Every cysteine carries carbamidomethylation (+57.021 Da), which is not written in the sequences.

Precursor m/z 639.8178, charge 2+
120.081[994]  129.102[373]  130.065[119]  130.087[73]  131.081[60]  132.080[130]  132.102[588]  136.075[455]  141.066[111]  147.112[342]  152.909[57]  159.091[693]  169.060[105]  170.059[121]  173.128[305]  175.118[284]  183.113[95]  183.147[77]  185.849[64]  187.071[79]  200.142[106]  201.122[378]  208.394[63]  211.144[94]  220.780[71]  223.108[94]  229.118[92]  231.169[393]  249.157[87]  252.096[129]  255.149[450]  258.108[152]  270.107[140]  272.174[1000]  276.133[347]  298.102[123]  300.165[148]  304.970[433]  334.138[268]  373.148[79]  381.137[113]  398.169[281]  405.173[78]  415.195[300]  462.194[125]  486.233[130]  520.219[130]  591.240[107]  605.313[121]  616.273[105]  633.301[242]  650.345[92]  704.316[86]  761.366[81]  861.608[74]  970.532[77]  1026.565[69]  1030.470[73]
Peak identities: 272.174 is a2, 120.081 is Imm-F, 159.091 is Imm-W, 132.102 is y1, 231.169 is y2, 415.195 is b3, 334.138 is int. DAF, 633.301 is b5, 300.165 is b2, 486.233 is b4, 462.194 is int. DAFQ, 761.366 is b6, 405.173 is int. FQE, 1030.470 is b9-18
Best candidate: WIDAFQEGTVL (confidence 99%)
PTMs: none; Elemental formula: C60H87N13O18; Intensity explained: 42%; Cleavages seen: 7 of 10; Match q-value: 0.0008; Organism: Mus musculus; Order not fixed by the main ion series: W1-I2, E7-T9

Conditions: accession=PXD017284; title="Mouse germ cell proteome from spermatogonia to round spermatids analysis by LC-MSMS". Sample source (organism): Mus musculus. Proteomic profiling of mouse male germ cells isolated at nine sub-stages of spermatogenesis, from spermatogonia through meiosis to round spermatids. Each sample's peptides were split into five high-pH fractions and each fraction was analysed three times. Lysis in urea/thiourea/SDS buffer, DTT reduction, IAM alkylation, trypsin digestion; high-pH reversed-phase fractionation into five fractions; Ultimate 3000 nanoLC with Q Exactive HF data-dependent MS/MS. Recorded for this sample: material: male germ cells; fraction: fraction 1. Protein cleavage by trypsin. Instrument: Q Exactive HF; fragmentation: HCD.